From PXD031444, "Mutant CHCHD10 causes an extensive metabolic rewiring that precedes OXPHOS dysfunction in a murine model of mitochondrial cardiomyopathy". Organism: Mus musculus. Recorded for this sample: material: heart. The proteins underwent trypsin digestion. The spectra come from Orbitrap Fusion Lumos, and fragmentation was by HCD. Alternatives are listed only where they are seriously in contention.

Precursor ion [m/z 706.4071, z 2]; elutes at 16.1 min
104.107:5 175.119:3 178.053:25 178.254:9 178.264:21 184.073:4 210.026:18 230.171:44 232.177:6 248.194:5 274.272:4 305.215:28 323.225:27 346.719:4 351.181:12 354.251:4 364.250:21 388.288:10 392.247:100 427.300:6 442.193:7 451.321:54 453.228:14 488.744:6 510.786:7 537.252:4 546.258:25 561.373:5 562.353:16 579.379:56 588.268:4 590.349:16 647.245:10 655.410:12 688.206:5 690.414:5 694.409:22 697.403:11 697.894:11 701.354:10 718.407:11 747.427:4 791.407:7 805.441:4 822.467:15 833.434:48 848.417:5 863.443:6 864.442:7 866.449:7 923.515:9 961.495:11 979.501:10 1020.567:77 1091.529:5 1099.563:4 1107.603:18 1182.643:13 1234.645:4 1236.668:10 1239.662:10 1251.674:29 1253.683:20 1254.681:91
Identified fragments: y1 at 451.321, y2 at 579.379, y3 at 694.409, y4 at 822.467, y5 at 923.515, y6 at 1020.567, y6^2 at 510.786, b1 at 392.247, b3 at 590.349, b4 at 718.407, b5 at 833.434, b6 at 961.495, y2-18 at 561.373, y4-17 at 805.441, a1 at 364.250, a3 at 562.353, a4 at 690.414, parent-18^2 at 697.403, parent-17^2 at 697.894, int(PTQD) at 442.193, cleaved tag at 305.215
Peptide candidates:
* [+304.2071]-SPTQDQK[+304.2071]: 99%
Modified residues: a TMTpro tag on the N-terminus and a TMTpro tag on K7 | Error: +2.3 ppm | Source protein: Adhesion G protein-coupled receptor F5 (Adgrf5, G5E8Q8) | Protein's organism: Mus musculus | Observed mass: 1410.800 Da | Order taken from the database: none